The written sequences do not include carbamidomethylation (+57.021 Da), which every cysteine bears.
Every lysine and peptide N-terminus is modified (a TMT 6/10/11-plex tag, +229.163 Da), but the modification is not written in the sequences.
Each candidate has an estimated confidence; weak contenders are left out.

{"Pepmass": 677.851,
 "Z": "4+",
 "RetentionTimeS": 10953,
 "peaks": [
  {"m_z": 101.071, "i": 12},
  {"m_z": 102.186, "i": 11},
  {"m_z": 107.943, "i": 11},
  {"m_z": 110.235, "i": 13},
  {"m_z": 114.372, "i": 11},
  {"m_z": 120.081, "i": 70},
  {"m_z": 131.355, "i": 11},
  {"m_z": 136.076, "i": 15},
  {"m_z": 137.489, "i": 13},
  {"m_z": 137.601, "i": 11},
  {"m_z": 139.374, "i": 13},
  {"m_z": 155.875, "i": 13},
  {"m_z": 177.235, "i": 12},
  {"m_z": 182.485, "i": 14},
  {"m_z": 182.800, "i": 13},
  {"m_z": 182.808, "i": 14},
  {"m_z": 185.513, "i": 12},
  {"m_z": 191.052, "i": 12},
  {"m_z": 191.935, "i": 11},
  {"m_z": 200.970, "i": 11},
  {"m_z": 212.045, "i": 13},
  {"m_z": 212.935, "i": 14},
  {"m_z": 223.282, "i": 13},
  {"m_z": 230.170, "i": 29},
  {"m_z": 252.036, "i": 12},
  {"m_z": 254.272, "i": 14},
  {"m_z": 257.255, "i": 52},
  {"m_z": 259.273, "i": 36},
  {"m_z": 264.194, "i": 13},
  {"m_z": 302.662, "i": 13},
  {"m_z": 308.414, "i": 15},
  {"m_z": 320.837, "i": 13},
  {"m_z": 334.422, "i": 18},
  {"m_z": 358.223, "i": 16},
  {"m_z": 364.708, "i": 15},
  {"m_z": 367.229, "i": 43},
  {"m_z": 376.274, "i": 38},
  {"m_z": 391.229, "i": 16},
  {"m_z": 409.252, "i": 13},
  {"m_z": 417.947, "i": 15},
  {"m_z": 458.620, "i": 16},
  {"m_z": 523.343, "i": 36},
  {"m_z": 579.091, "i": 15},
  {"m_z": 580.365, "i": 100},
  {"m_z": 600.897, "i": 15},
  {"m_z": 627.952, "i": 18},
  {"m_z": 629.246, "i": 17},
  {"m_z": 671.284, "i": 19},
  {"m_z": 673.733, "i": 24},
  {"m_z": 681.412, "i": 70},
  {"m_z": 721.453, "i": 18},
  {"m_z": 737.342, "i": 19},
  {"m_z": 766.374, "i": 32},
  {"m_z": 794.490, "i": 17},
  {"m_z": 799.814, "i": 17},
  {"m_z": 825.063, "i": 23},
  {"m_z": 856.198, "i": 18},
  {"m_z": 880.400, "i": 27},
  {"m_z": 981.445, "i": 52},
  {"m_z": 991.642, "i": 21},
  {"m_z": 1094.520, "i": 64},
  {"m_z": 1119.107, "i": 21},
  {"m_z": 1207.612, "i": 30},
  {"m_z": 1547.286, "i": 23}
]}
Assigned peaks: 376.274 (y1 +K), 523.343 (y2 +F), 580.365 (y3 +G), 681.412 (y4 +T), 794.490 (y5 +L), 367.229 (b1 +H), 880.400 (b6), 981.445 (b7 +T), 1094.520 (b8 +L), 1207.612 (b9 +L), 101.071 (Q immonium), 120.081 (F immonium), 230.170 (whole tag)
Leading candidate: HPEGDDTLLQFTSDELTGFK (prob. 99%)
Modifications: only the fixed ones
Chemical formula: C115[13C]8H188N26[15N]2O40
Matched intensity: 41%
Bonds covered: 10 of 19
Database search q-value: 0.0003
Taxon: Mytilus galloprovincialis

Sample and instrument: Sample: Mytilus galloprovincialis. Recorded for this sample: run type: fraction series; material: gills; mixed conditions: control, solvent control (acetone) and TDCPP 10 µg/L at 7 and 28 days; extract: high pH reversed-phase peptide fraction; fraction: fraction 4. Digestion enzyme: trypsin. Data were collected on LTQ Orbitrap Elite.